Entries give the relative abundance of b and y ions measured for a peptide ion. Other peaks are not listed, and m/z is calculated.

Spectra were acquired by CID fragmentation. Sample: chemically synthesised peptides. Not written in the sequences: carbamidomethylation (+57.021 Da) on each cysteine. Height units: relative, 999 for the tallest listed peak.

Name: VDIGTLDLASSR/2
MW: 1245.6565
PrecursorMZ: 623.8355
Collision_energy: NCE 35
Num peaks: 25
215.103 33 b2
262.151 100 y2
328.187 95 b3
349.183 420 y3
381.211 7 y7²⁺
385.208 78 b4
420.220 354 y4
431.735 8 y8²⁺
460.246 5 y9²⁺
486.256 175 b5
516.788 999 y10²⁺
533.304 177 y5
574.301 58 y11²⁺
599.340 293 b6
648.331 643 y6
714.367 137 b7
761.415 549 y7
827.451 169 b8
862.463 269 y8
898.488 308 b9
919.484 726 y9
985.520 61 b10
1032.568 142 y10
1072.552 12 b11
1147.595 30 y11

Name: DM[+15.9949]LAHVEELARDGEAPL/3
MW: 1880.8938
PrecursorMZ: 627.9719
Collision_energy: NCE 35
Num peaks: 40
229.155 98 y2
263.070 2 b2
292.628 1 b5²⁺
300.192 29 y3
342.163 2 b6²⁺
376.154 1 b3
379.196 1 y7²⁺
406.684 2 b7²⁺
414.714 4 y8²⁺
429.234 5 y4
447.191 4 b4
471.205 11 b8²⁺
471.256 11 y9²⁺
486.256 5 y5
527.747 16 b9²⁺
535.777 12 y10²⁺
563.266 43 b10²⁺
584.250 65 b5
600.299 49 y11²⁺
601.283 18 y6
641.316 26 b11²⁺
683.318 5 b6
698.830 8 b12²⁺
718.362 4 y13²⁺
727.341 22 b13²⁺
757.384 15 y7
791.862 222 b14²⁺
810.423 17 y15²⁺
812.361 9 b7
827.380 999 b15²⁺
828.421 341 y8
875.907 14 b16²⁺
941.403 10 b8
941.505 10 y9
1054.487 4 b9
1070.548 1 y10
1125.525 3 b10
1199.590 1 y11
1281.626 1 b11
1298.659 1 y12

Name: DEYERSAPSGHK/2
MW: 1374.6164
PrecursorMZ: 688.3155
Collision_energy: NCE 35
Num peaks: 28
245.077 37 b2
284.172 47 y2
341.193 28 y3
342.177 2 y7²⁺
408.140 16 b3
420.228 66 y8²⁺
426.180 3 b7²⁺
428.225 24 y4
474.707 7 b8²⁺
484.749 21 y9²⁺
525.278 437 y5
537.183 41 b4
566.281 447 y10²⁺
596.315 95 y6
615.263 694 b11²⁺
630.802 999 y11²⁺
683.347 19 y7
693.284 27 b5
780.316 115 b6
839.448 80 y8
851.353 576 b7
948.406 31 b8
968.491 37 y9
1035.438 117 b9
1092.459 520 b10
1131.554 17 y10
1229.518 335 b11
1260.597 3 y11

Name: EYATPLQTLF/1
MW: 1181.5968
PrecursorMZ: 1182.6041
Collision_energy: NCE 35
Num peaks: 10
380.218 8 y3
465.198 28 b4
508.277 100 y4
675.335 64 b6
718.413 999 y6
803.393 165 b7
819.461 251 y7
890.498 115 y8
904.441 196 b8
1017.525 723 b9

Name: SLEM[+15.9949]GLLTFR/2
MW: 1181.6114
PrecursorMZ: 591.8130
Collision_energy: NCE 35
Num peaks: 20
175.119 30 y1
201.123 113 b2
322.187 371 y2
325.205 1 y5²⁺
330.166 97 b3
423.235 999 y3
427.234 30 y7²⁺
477.201 175 b4
491.755 865 y8²⁺
534.223 49 b5
536.319 869 y4
548.297 74 y9²⁺
647.307 304 b6
649.403 122 y5
706.425 501 y6
760.391 449 b7
853.460 501 y7
861.439 165 b8
982.503 444 y8
1008.507 54 b9

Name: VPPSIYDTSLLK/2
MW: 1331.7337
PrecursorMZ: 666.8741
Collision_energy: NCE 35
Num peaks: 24
197.128 29 b2
260.197 3 y2
294.181 5 b3
338.697 1 y6²⁺
373.281 3 y3
381.213 8 b4
420.229 1 y7²⁺
460.313 7 y4
494.297 62 b5
561.361 41 y5
568.814 239 y10²⁺
617.340 999 y11²⁺
657.361 15 b6
676.388 18 y6
772.388 25 b7
839.451 133 y7
873.435 3 b8
952.535 23 y8
960.467 2 b9
1039.567 35 y9
1073.551 7 b10
1136.620 693 y10
1186.635 19 b11
1233.672 8 y11

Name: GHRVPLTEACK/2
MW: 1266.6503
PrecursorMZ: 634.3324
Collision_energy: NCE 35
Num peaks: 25
195.088 82 b2
274.159 19 b5²⁺
307.143 377 y2
351.189 504 b3
361.181 40 y6²⁺
378.181 601 y3
381.224 143 b7²⁺
409.707 29 y7²⁺
445.746 208 b8²⁺
450.257 679 b4
481.264 565 b9²⁺
507.223 518 y4
537.292 277 y9²⁺
547.310 240 b5
561.280 791 b10²⁺
608.271 999 y5
660.394 401 b6
721.355 18 y6
761.442 101 b7
818.408 618 y7
890.484 711 b8
917.476 225 y8
961.521 702 b9
1073.577 155 y9
1121.552 407 b10

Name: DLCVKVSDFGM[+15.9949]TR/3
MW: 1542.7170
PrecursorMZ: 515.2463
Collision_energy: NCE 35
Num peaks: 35
175.119 2 y1
212.105 1 y3²⁺
229.118 86 b2
240.615 8 y4²⁺
276.167 11 y2
308.660 1 b5²⁺
314.150 62 y5²⁺
358.194 6 b6²⁺
371.663 34 y6²⁺
389.149 66 b3
401.710 15 b7²⁺
415.179 26 y7²⁺
423.202 15 y3
459.223 35 b8²⁺
464.713 15 y8²⁺
480.223 152 y4
488.217 32 b4
528.761 59 y9²⁺
532.758 27 b9²⁺
561.268 11 b10²⁺
578.295 210 y10²⁺
616.312 7 b5
627.292 58 y5
634.786 5 b11²⁺
658.310 999 y11²⁺
685.310 4 b12²⁺
715.381 24 b6
742.319 25 y6
802.413 17 b7
829.351 14 y7
917.440 34 b8
928.419 3 y8
1056.514 1 y9
1064.508 3 b9
1121.530 1 b10

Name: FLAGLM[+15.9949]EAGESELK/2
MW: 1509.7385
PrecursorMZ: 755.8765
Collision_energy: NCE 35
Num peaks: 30
260.197 82 y2
261.160 133 b2
332.197 88 b3
367.190 10 y7²⁺
389.218 126 b4
389.239 126 y3
476.271 250 y4
502.302 128 b5
505.229 55 y9²⁺
561.771 60 y10²⁺
590.282 44 y11²⁺
605.314 91 y5
625.800 999 y12²⁺
649.338 135 b6
662.336 421 y6
682.342 167 y13²⁺
733.373 594 y7
778.380 84 b7
849.417 181 b8
862.415 406 y8
906.439 72 b9
1009.451 720 y9
1035.482 175 b10
1122.514 190 b11
1122.535 190 y10
1179.556 575 y11
1250.593 519 y12
1251.556 287 b12
1363.677 10 y13
1364.640 122 b13

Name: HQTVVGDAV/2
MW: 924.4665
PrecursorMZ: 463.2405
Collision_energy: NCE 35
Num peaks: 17
189.123 75 y2
233.624 1 b4²⁺
266.125 19 b2
283.158 2 b5²⁺
304.150 11 y3
311.669 9 b6²⁺
361.172 102 y4
367.172 11 b3
369.182 43 b7²⁺
404.701 999 b8²⁺
466.241 1 b4
559.309 5 y6
565.309 314 b5
622.331 30 b6
660.356 1 y7
737.358 249 b7
808.395 713 b8

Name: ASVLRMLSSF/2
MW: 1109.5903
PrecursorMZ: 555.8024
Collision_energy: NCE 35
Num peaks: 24
159.076 2 b2
166.086 123 y1
253.118 136 y2
258.145 21 b3
264.169 2 b5²⁺
340.150 292 y3
371.229 23 b4
386.231 22 b7²⁺
427.234 12 y7²⁺
429.747 25 b8²⁺
453.234 34 y4
473.263 334 b9²⁺
476.768 147 y8²⁺
520.284 31 y9²⁺
527.330 139 b5
584.275 56 y5
658.370 50 b6
740.376 91 y6
771.455 999 b7
853.460 91 y7
858.487 280 b8
945.519 275 b9
952.528 25 y8
1039.560 3 y9

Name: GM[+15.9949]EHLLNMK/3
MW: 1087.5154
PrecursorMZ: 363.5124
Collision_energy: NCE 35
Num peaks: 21
147.113 240 y1
196.602 14 y3²⁺
205.064 162 b2
236.086 83 b4²⁺
278.153 129 y2
292.628 132 b5²⁺
309.686 256 y5²⁺
334.107 38 b3
349.171 82 b6²⁺
378.215 93 y6²⁺
392.196 213 y3
406.192 100 b7²⁺
442.737 999 y7²⁺
471.166 213 b4
505.280 253 y4
516.254 241 y8²⁺
584.250 20 b5
618.364 86 y5
697.334 5 b6
755.423 1 y6
811.377 22 b7